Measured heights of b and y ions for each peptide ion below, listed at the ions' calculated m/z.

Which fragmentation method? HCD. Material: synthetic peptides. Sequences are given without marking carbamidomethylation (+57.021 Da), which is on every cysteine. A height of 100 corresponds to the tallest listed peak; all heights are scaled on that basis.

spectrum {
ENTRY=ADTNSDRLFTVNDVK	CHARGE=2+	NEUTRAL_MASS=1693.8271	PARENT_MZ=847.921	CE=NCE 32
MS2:
Mz = 1548.729 intensity = 16 ann = b14,
Mz = 1449.661 intensity = 97 ann = b13,
Mz = 1334.634 intensity = 15 ann = b12,
Mz = 1293.680 intensity = 1 ann = y11,
Mz = 1220.591 intensity = 27 ann = b11,
Mz = 1121.522 intensity = 29 ann = b10,
Mz = 1091.621 intensity = 8 ann = y9,
Mz = 1020.474 intensity = 39 ann = b9,
Mz = 935.520 intensity = 7 ann = y8,
Mz = 873.406 intensity = 14 ann = b8,
Mz = 822.436 intensity = 7 ann = y7,
Mz = 812.402 intensity = 5 ann = y14²⁺,
Mz = 760.322 intensity = 11 ann = b7,
Mz = 754.889 intensity = 77 ann = y13²⁺,
Mz = 725.334 intensity = 12 ann = b13²⁺,
Mz = 675.367 intensity = 16 ann = y6,
Mz = 667.820 intensity = 2 ann = b12²⁺,
Mz = 647.344 intensity = 2 ann = y11²⁺,
Mz = 610.799 intensity = 2 ann = b11²⁺,
Mz = 604.221 intensity = 1 ann = b6,
Mz = 574.320 intensity = 8 ann = y5,
Mz = 561.265 intensity = 8 ann = b10²⁺,
Mz = 546.314 intensity = 10 ann = y9²⁺,
Mz = 510.741 intensity = 2 ann = b9²⁺,
Mz = 475.251 intensity = 32 ann = y4,
Mz = 361.208 intensity = 17 ann = y3,
Mz = 288.119 intensity = 4 ann = b3,
Mz = 246.181 intensity = 100 ann = y2,
Mz = 187.071 intensity = 4 ann = b2,
Mz = 147.113 intensity = 57 ann = y1
}

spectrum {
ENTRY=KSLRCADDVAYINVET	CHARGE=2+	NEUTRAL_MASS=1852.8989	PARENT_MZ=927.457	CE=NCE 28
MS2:
Mz = 1506.737 intensity = 2 ann = b13,
Mz = 1392.694 intensity = 12 ann = b12,
Mz = 1279.610 intensity = 20 ann = b11,
Mz = 1116.547 intensity = 28 ann = b10,
Mz = 1045.510 intensity = 16 ann = b9,
Mz = 946.441 intensity = 22 ann = b8,
Mz = 908.472 intensity = 1 ann = y8,
Mz = 867.928 intensity = 33 ann = b15²⁺,
Mz = 831.414 intensity = 12 ann = b7,
Mz = 809.404 intensity = 1 ann = y7,
Mz = 803.406 intensity = 64 ann = b14²⁺,
Mz = 753.872 intensity = 100 ann = b13²⁺,
Mz = 738.367 intensity = 3 ann = y6,
Mz = 716.387 intensity = 3 ann = b6,
Mz = 696.851 intensity = 57 ann = b12²⁺,
Mz = 640.309 intensity = 91 ann = b11²⁺,
Mz = 575.304 intensity = 5 ann = y5,
Mz = 558.777 intensity = 41 ann = b10²⁺,
Mz = 523.258 intensity = 9 ann = b9²⁺,
Mz = 485.319 intensity = 3 ann = b4,
Mz = 473.724 intensity = 6 ann = b8²⁺,
Mz = 462.219 intensity = 9 ann = y4,
Mz = 348.177 intensity = 5 ann = y3,
Mz = 249.108 intensity = 11 ann = y2,
Mz = 120.066 intensity = 1 ann = y1
}

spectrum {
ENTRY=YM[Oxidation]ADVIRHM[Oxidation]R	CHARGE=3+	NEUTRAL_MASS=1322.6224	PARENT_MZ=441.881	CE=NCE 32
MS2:
Mz = 580.787 intensity = 32 ann = y9²⁺,
Mz = 507.269 intensity = 100 ann = y8²⁺,
Mz = 497.170 intensity = 1 ann = b4,
Mz = 471.751 intensity = 20 ann = y7²⁺,
Mz = 459.213 intensity = 6 ann = y3,
Mz = 414.237 intensity = 33 ann = y6²⁺,
Mz = 382.143 intensity = 2 ann = b3,
Mz = 364.703 intensity = 4 ann = y5²⁺,
Mz = 322.154 intensity = 1 ann = y2,
Mz = 311.106 intensity = 10 ann = b2,
Mz = 308.161 intensity = 2 ann = y4²⁺,
Mz = 175.119 intensity = 29 ann = y1
}

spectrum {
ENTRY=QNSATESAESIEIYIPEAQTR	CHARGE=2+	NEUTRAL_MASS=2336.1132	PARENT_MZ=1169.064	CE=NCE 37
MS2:
Mz = 1936.950 intensity = 2 ann = y17,
Mz = 1835.902 intensity = 3 ann = y16,
Mz = 1706.859 intensity = 10 ann = y15,
Mz = 1619.828 intensity = 7 ann = y14,
Mz = 1548.790 intensity = 12 ann = y13,
Mz = 1419.748 intensity = 16 ann = y12,
Mz = 1332.716 intensity = 9 ann = y11,
Mz = 1219.632 intensity = 25 ann = y10,
Mz = 1090.589 intensity = 17 ann = y9,
Mz = 977.505 intensity = 30 ann = y8,
Mz = 814.442 intensity = 20 ann = y7,
Mz = 701.358 intensity = 100 ann = y6,
Mz = 604.305 intensity = 2 ann = y5,
Mz = 475.262 intensity = 27 ann = y4,
Mz = 404.225 intensity = 2 ann = y3,
Mz = 401.178 intensity = 3 ann = b4,
Mz = 330.141 intensity = 5 ann = b3,
Mz = 276.167 intensity = 4 ann = y2,
Mz = 243.109 intensity = 9 ann = b2,
Mz = 175.119 intensity = 12 ann = y1
}

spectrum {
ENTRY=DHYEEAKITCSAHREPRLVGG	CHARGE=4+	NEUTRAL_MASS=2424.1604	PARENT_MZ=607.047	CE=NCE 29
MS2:
Mz = 940.992 intensity = 4 ann = y17²⁺,
Mz = 876.470 intensity = 4 ann = y16²⁺,
Mz = 873.374 intensity = 6 ann = b7,
Mz = 840.952 intensity = 8 ann = y15²⁺,
Mz = 776.904 intensity = 63 ann = y14²⁺,
Mz = 745.279 intensity = 16 ann = b6,
Mz = 725.032 intensity = 59 ann = y19³⁺,
Mz = 720.362 intensity = 100 ann = y13²⁺,
Mz = 674.242 intensity = 15 ann = b5,
Mz = 670.678 intensity = 15 ann = y18³⁺,
Mz = 669.838 intensity = 21 ann = y12²⁺,
Mz = 627.664 intensity = 5 ann = y17³⁺,
Mz = 589.823 intensity = 9 ann = y11²⁺,
Mz = 584.649 intensity = 21 ann = y16³⁺,
Mz = 560.970 intensity = 10 ann = y15³⁺,
Mz = 545.199 intensity = 7 ann = b4,
Mz = 518.272 intensity = 7 ann = y14³⁺,
Mz = 493.733 intensity = 9 ann = b8²⁺,
Mz = 480.577 intensity = 3 ann = y13³⁺,
Mz = 416.156 intensity = 13 ann = b3,
Mz = 253.093 intensity = 47 ann = b2,
Mz = 133.061 intensity = 2 ann = y2
}

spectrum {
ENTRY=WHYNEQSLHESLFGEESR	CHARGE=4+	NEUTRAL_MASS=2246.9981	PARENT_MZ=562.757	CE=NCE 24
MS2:
Mz = 929.413 intensity = 3 ann = b15²⁺,
Mz = 864.892 intensity = 12 ann = b14²⁺,
Mz = 836.381 intensity = 16 ann = b13²⁺,
Mz = 762.847 intensity = 85 ann = b12²⁺,
Mz = 724.326 intensity = 15 ann = y6,
Mz = 706.305 intensity = 52 ann = b11²⁺,
Mz = 695.833 intensity = 7 ann = y12²⁺,
Mz = 662.789 intensity = 13 ann = b10²⁺,
Mz = 598.268 intensity = 3 ann = b9²⁺,
Mz = 577.258 intensity = 100 ann = y5,
Mz = 557.923 intensity = 3 ann = b13³⁺,
Mz = 520.236 intensity = 20 ann = y4,
Mz = 391.194 intensity = 34 ann = y3,
Mz = 362.667 intensity = 25 ann = y6²⁺,
Mz = 324.146 intensity = 9 ann = b2,
Mz = 289.132 intensity = 12 ann = y5²⁺,
Mz = 262.151 intensity = 14 ann = y2,
Mz = 260.622 intensity = 2 ann = y4²⁺,
Mz = 175.119 intensity = 6 ann = y1
}

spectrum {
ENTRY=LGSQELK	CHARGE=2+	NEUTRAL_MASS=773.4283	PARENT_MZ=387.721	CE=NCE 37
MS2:
Mz = 661.352 intensity = 44 ann = y6,
Mz = 604.330 intensity = 14 ann = y5,
Mz = 517.298 intensity = 4 ann = y4,
Mz = 515.246 intensity = 7 ann = b5,
Mz = 389.239 intensity = 21 ann = y3,
Mz = 386.203 intensity = 4 ann = b4,
Mz = 260.197 intensity = 74 ann = y2,
Mz = 258.145 intensity = 14 ann = b3,
Mz = 171.113 intensity = 27 ann = b2,
Mz = 147.113 intensity = 100 ann = y1
}

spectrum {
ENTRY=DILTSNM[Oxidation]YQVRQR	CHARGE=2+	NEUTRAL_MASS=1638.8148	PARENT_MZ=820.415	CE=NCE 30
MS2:
Mz = 1465.710 intensity = 8 ann = b12,
Mz = 1337.652 intensity = 4 ann = b11,
Mz = 1298.627 intensity = 5 ann = y10,
Mz = 1181.551 intensity = 10 ann = b10,
Mz = 849.469 intensity = 4 ann = y6,
Mz = 762.901 intensity = 100 ann = y12²⁺,
Mz = 706.359 intensity = 9 ann = y11²⁺,
Mz = 649.817 intensity = 4 ann = y10²⁺,
Mz = 530.282 intensity = 4 ann = b5,
Mz = 498.756 intensity = 6 ann = y7²⁺,
Mz = 459.279 intensity = 6 ann = y3,
Mz = 443.250 intensity = 14 ann = b4,
Mz = 425.238 intensity = 12 ann = y6²⁺,
Mz = 342.202 intensity = 15 ann = b3,
Mz = 303.178 intensity = 17 ann = y2,
Mz = 229.118 intensity = 45 ann = b2,
Mz = 175.119 intensity = 34 ann = y1
}

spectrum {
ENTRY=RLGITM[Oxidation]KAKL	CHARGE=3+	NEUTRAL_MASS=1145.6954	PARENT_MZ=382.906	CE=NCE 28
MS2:
Mz = 887.513 intensity = 2 ann = b8,
Mz = 816.476 intensity = 1 ann = b7,
Mz = 707.412 intensity = 4 ann = y6,
Mz = 688.381 intensity = 6 ann = b6,
Mz = 606.364 intensity = 8 ann = y5,
Mz = 541.346 intensity = 18 ann = b5,
Mz = 508.308 intensity = 4 ann = b9²⁺,
Mz = 459.329 intensity = 19 ann = y4,
Mz = 444.260 intensity = 4 ann = b8²⁺,
Mz = 440.298 intensity = 67 ann = b4,
Mz = 354.210 intensity = 4 ann = y6²⁺,
Mz = 331.234 intensity = 15 ann = y3,
Mz = 327.214 intensity = 100 ann = b3,
Mz = 303.686 intensity = 2 ann = y5²⁺,
Mz = 271.176 intensity = 3 ann = b5²⁺,
Mz = 270.192 intensity = 9 ann = b2,
Mz = 260.197 intensity = 17 ann = y2,
Mz = 230.168 intensity = 2 ann = y4²⁺,
Mz = 132.102 intensity = 18 ann = y1
}

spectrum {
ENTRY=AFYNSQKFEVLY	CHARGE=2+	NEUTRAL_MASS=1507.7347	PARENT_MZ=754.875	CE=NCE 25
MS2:
Mz = 1327.668 intensity = 10 ann = b11,
Mz = 1290.636 intensity = 8 ann = y10,
Mz = 1214.584 intensity = 100 ann = b10,
Mz = 1127.573 intensity = 13 ann = y9,
Mz = 1115.516 intensity = 46 ann = b9,
Mz = 1013.530 intensity = 10 ann = y8,
Mz = 986.473 intensity = 8 ann = b8,
Mz = 926.498 intensity = 4 ann = y7,
Mz = 839.405 intensity = 5 ann = b7,
Mz = 798.440 intensity = 7 ann = y6,
Mz = 711.310 intensity = 7 ann = b6,
Mz = 670.345 intensity = 1 ann = y5,
Mz = 664.338 intensity = 6 ann = b11²⁺,
Mz = 645.822 intensity = 4 ann = y10²⁺,
Mz = 607.796 intensity = 28 ann = b10²⁺,
Mz = 583.251 intensity = 4 ann = b5,
Mz = 558.261 intensity = 36 ann = b9²⁺,
Mz = 523.276 intensity = 1 ann = y4,
Mz = 496.219 intensity = 3 ann = b4,
Mz = 493.740 intensity = 1 ann = b8²⁺,
Mz = 394.234 intensity = 3 ann = y3,
Mz = 382.176 intensity = 6 ann = b3,
Mz = 295.165 intensity = 72 ann = y2,
Mz = 219.113 intensity = 16 ann = b2,
Mz = 182.081 intensity = 28 ann = y1
}

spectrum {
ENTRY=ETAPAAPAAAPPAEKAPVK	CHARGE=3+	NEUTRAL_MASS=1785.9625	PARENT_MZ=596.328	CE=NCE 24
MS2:
Mz = 1246.715 intensity = 2 ann = y13,
Mz = 1149.663 intensity = 1 ann = y12,
Mz = 1078.625 intensity = 1 ann = y11,
Mz = 1007.588 intensity = 3 ann = y10,
Mz = 936.551 intensity = 21 ann = y9,
Mz = 851.426 intensity = 3 ann = b10,
Mz = 839.499 intensity = 7 ann = y8,
Mz = 829.467 intensity = 1 ann = y18²⁺,
Mz = 780.389 intensity = 2 ann = b9,
Mz = 778.943 intensity = 20 ann = y17²⁺,
Mz = 743.425 intensity = 84 ann = y16²⁺,
Mz = 742.446 intensity = 1 ann = y7,
Mz = 709.352 intensity = 1 ann = b8,
Mz = 694.898 intensity = 14 ann = y15²⁺,
Mz = 671.409 intensity = 1 ann = y6,
Mz = 659.380 intensity = 26 ann = y14²⁺,
Mz = 623.861 intensity = 100 ann = y13²⁺,
Mz = 575.335 intensity = 3 ann = y12²⁺,
Mz = 542.366 intensity = 1 ann = y5,
Mz = 541.262 intensity = 4 ann = b6,
Mz = 539.816 intensity = 2 ann = y11²⁺,
Mz = 504.298 intensity = 3 ann = y10²⁺,
Mz = 470.225 intensity = 1 ann = b5,
Mz = 468.779 intensity = 40 ann = y9²⁺,
Mz = 420.253 intensity = 1 ann = y8²⁺,
Mz = 414.271 intensity = 1 ann = y4,
Mz = 343.234 intensity = 2 ann = y3,
Mz = 302.135 intensity = 6 ann = b3,
Mz = 231.098 intensity = 8 ann = b2,
Mz = 147.113 intensity = 2 ann = y1
}

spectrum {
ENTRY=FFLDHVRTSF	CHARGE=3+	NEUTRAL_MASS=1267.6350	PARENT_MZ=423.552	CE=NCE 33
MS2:
Mz = 974.505 intensity = 13 ann = y8,
Mz = 861.421 intensity = 99 ann = y7,
Mz = 746.394 intensity = 76 ann = y6,
Mz = 609.336 intensity = 93 ann = y5,
Mz = 561.291 intensity = 48 ann = y9²⁺,
Mz = 552.285 intensity = 7 ann = b9²⁺,
Mz = 510.267 intensity = 57 ann = y4,
Mz = 487.756 intensity = 62 ann = y8²⁺,
Mz = 431.214 intensity = 62 ann = y7²⁺,
Mz = 373.701 intensity = 100 ann = y6²⁺,
Mz = 354.166 intensity = 3 ann = y3,
Mz = 295.144 intensity = 7 ann = b2,
Mz = 253.118 intensity = 8 ann = y2,
Mz = 166.086 intensity = 44 ann = y1
}

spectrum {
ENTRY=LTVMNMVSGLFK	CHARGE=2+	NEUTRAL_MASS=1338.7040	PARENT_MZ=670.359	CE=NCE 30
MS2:
Mz = 1125.579 intensity = 67 ann = y10,
Mz = 1026.511 intensity = 100 ann = y9,
Mz = 895.471 intensity = 95 ann = y8,
Mz = 781.428 intensity = 35 ann = y7,
Mz = 650.387 intensity = 40 ann = y6,
Mz = 563.293 intensity = 6 ann = y10²⁺,
Mz = 551.319 intensity = 38 ann = y5,
Mz = 513.759 intensity = 8 ann = y9²⁺,
Mz = 464.287 intensity = 7 ann = y4,
Mz = 314.207 intensity = 15 ann = b3,
Mz = 294.181 intensity = 13 ann = y2,
Mz = 215.139 intensity = 49 ann = b2,
Mz = 147.113 intensity = 13 ann = y1
}